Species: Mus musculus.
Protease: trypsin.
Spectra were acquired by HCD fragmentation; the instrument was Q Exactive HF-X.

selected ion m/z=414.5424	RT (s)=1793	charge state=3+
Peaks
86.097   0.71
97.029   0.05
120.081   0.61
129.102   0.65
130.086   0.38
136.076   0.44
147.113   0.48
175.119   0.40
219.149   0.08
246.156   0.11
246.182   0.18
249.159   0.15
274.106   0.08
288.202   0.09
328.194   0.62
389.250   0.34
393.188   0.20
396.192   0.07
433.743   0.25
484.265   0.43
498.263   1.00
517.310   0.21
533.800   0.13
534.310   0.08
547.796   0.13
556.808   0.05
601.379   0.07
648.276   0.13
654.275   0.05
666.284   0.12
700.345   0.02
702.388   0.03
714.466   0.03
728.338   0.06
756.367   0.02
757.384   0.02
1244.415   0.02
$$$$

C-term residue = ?
R = arginine.

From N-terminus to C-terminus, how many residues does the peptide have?
Residue count: 13.

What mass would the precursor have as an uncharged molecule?
1240.605 Da [(m/z − 1.00728) × 3].

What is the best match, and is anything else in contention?
ESPPEGGAGATLR (0.99)

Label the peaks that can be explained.
86.097 L/I immonium, 175.119 y(1), 389.250 y(3), 517.310 y(5), 288.202 y(2), 654.275 b(7), 702.388 y(8)

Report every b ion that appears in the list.
b7.